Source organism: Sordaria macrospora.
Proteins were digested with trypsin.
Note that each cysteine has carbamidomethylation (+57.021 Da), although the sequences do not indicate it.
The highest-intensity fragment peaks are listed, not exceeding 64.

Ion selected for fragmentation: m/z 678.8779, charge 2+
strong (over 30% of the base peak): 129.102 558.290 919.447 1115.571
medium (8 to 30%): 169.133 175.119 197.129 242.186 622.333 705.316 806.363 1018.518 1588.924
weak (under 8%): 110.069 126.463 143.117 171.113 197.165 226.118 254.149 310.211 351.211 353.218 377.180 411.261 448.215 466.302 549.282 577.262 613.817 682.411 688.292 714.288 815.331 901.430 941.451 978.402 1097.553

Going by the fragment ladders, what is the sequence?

The precursor appears at m/z 678.8779 with charge 2+; its neutral mass is 1355.741 Da.

y ladder, read from the C-terminal end, beginning with water plus a proton (19.018):
y1 175.119: +156.101 = R
y3 377.180: +202.061 = a gap that may be A + M, or D + S (this step gives no order)
y4 448.215: +71.035 = A
y5 577.262: +129.047 = E
y6 705.316: +128.054 = Q
y7 806.363: +101.047 = T
y8 919.447: +113.084 = L/I
y9 1018.518: +99.071 = V
y10 1115.571: +97.053 = P
From the last y ion to the whole peptide (MH+): 241.18 = a gap that may be K + L/I (this step gives no order)

Putting the steps together: <gap 241.18>PVLTQEA<gap 202.061>R. This is not a full sequence. Leu and Ile weigh the same, so both are written L.

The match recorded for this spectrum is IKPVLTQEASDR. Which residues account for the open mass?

IK accounts for the 241.18 gap (calc. 241.179).
SD accounts for the 202.061 gap (calc. 202.059).
Calculated mass 1355.741 Da; observed 1355.741 Da.

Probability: 99%
Peaks accounted for:
  169.133 int. PV-CO
  175.119 y1
  197.129 int. PV
  242.186 b2
  310.211 int. PVL
  377.180 y3
  411.261 int. PVLT
  448.215 y4
  549.282 y10-H2O^2+
  558.290 y10^2+
  577.262 y5
  613.817 y11-NH3^2+
  622.333 y11^2+
  688.292 y6-NH3
  705.316 y6
  806.363 y7
  901.430 y8-H2O
  919.447 y8
  1018.518 y9
  1097.553 y10-H2O
  1115.571 y10